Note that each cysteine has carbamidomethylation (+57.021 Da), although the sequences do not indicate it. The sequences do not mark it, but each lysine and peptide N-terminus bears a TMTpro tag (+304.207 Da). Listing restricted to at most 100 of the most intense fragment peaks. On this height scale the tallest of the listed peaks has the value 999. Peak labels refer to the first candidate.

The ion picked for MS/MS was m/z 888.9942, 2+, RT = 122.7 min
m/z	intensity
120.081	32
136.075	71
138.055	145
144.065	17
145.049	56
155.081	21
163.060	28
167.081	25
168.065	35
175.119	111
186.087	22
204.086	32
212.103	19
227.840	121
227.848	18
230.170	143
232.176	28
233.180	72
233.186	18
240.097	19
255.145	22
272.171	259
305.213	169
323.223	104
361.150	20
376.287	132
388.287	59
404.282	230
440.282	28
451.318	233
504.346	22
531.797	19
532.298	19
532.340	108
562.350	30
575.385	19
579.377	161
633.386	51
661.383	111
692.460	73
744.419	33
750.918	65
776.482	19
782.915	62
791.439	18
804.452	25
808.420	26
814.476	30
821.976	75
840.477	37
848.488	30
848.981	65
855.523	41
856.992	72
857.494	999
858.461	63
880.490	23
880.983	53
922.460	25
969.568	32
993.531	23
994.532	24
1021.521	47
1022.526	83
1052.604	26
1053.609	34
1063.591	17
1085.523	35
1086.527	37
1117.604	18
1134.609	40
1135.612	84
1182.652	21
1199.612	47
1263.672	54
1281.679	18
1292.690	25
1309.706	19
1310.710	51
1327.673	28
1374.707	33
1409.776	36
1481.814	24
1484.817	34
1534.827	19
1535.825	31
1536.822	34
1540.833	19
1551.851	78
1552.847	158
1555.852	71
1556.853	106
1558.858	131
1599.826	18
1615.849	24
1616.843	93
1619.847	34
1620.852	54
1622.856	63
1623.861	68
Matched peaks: y1 +K at 451.318 | y2 +Q at 579.377 | y3 +I at 692.460 | y4 +Y at 855.523 | y5 +N at 969.568 | b1 +V at 404.282 | b2 +Q at 532.340 | b3 +E at 661.383 | b4 +M[Oxidation] at 808.420 | b5 +N at 922.460 | b6 +Y at 1085.523 | y2-17 at 562.350 | y6-64 at 1052.604 | y8-64 at 1309.706 | b4-64 at 744.419 | b5-64 at 858.461 | b6-64 at 1021.521 | b7-64 at 1134.609 | a1 at 376.287 | a2 at 504.346 | a3 at 633.386 | parent-64(2+) at 856.992 | immonium Y at 136.075 | whole tag at 305.213 | y6-64+i at 1053.609 | b6+i at 1086.527
Peptide matches:
#1 VQEM[Oxidation]NYIQK (very high)
Calculated monoisotopic mass: 1775.9737 Da; Error: +0.1 ppm; Explained intensity: 29%; Cleavages seen: 8 of 8; Taxon: Homo sapiens; Precursor neutral mass: 1775.974 Da; Order taken from the database: none

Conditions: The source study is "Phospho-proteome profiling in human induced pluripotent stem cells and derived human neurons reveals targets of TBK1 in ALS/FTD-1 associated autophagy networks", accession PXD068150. Source species: Homo sapiens. Sample details: method: TMTpro 18-plex, Orbitrap HCD MS2. Digestion of the proteins employed trypsin. Fragmentation | HCD.